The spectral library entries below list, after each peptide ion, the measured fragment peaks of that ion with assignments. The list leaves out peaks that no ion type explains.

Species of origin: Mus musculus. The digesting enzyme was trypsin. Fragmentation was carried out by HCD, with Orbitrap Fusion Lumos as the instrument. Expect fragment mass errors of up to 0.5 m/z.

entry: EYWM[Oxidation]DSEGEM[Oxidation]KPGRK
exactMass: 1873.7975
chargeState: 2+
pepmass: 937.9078
mz: [159.11, 265.03, 293.15, 457.28, 458.30, 461.13, 479.13, 567.70, 585.31, 608.15, 698.78, 723.20, 732.33, 741.20, 791.94, 810.23, 873.86, 918.43, 919.51, 928.90, 957.26, 1047.42, 1134.54, 1135.49, 1249.53, 1250.59]
intensity: [36, 7, 8, 96, 25, 7, 13, 9, 22, 5, 11, 11, 24, 11, 32, 13, 62, 27, 17, 100, 10, 11, 22, 20, 20, 15]
label: ["immonium W", "a2+", "b2+", "y4+", "y4+ M+1", "b3-H2O+", "b3+", "y10++", "y5+", "b4-H2O+", "y12++", "b5-H2O+", "y6+", "b5+", "y13++", "b6-H2O+", "y14++", "y8+", "y8+ M+1", "parent-H2O++", "b7+", "y9+", "y10+", "y10+ M+1", "y11+", "y11+ M+1"]
ID confidence: 99%

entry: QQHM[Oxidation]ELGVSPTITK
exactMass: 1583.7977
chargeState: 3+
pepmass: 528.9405
mz: [129.09, 147.13, 248.09, 280.23, 323.69, 335.60, 361.22, 377.20, 392.18, 420.72, 461.20, 559.30, 560.21, 628.30, 646.35, 647.34, 653.17, 670.22, 671.24, 745.37, 746.37, 783.29, 784.42, 802.41, 803.38, 840.32, 841.29, 915.49, 939.37]
intensity: [20, 20, 10, 17, 23, 21, 11, 6, 10, 14, 8, 63, 17, 6, 100, 33, 28, 22, 7, 18, 7, 6, 7, 92, 33, 23, 9, 9, 8]
label: ["y1-H2O+ or b2++", "y1+", "y2+", "y5++", "y6++", "b5++", "y3+", "b3-NH3+", "b6++", "b7++", "b8-H2O++", "y5+", "y5+ M+1", "y6-H2O+", "y6+", "y6+ M+1", "b5-NH3+", "b5+", "b5+ M+1", "y7+", "y7+ M+1", "b6+", "y8-H2O+", "y8+", "y8+ M+1", "b7+", "b7+ M+1", "y9+", "b8+"]
ID confidence: 99%

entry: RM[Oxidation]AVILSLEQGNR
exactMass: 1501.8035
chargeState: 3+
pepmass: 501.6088
mz: [129.07, 175.14, 237.64, 276.12, 294.16, 329.17, 346.20, 385.15, 394.24, 402.21, 457.16, 474.23, 495.85, 587.28, 588.31, 603.22, 604.19, 700.38, 701.31, 716.29, 717.24, 769.36, 770.37, 787.41, 788.38, 803.34, 804.34, 900.49, 916.44, 917.36, 1029.56]
intensity: [13, 14, 11, 15, 8, 14, 33, 32, 11, 10, 16, 93, 43, 100, 31, 100, 26, 40, 20, 37, 11, 48, 19, 50, 16, 68, 26, 11, 18, 8, 9]
label: ["a1+", "y1+", "b4++ or y4++", "a2+", "b5++", "y3-NH3+", "y3+", "b7-H2O++", "b7++", "y7++", "b4-NH3+ or y4-NH3+", "y4+ or b4+", "parent-H2O+++", "b5+", "b5+ M+1", "y5+", "y5+ M+1", "b6+", "b6+ M+1", "y6+", "y6+ M+1", "b7-H2O+", "b7-H2O+ M+1", "b7+", "b7+ M+1", "y7+", "y7+ M+1", "b8+", "y8+", "y8+ M+1", "y9+ or b9+"]
ID confidence: 99%

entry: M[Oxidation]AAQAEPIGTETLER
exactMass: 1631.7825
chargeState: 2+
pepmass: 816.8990
mz: [175.10, 201.06, 219.02, 290.12, 399.28, 418.21, 489.15, 490.15, 518.34, 601.29, 608.33, 618.16, 619.05, 629.21, 805.37, 808.14, 1015.49, 1016.48, 1144.50, 1145.48, 1215.56, 1343.62, 1344.57, 1414.68]
intensity: [9, 8, 22, 13, 6, 8, 18, 8, 6, 7, 9, 23, 7, 6, 13, 16, 100, 45, 23, 16, 27, 17, 9, 13]
label: ["y1+", "b2-H2O+", "b2+", "b3+", "y3-H2O+", "b4+", "b5+", "b5+ M+1", "y4+", "b6-NH3+", "y11++", "b6+", "b6+ M+1", "y5-H2O+", "y7+", "parent-H2O++", "y9+", "y9+ M+1", "y10+", "y10+ M+1", "y11+", "y12+", "y12+ M+1", "y13+"]
ID confidence: 99%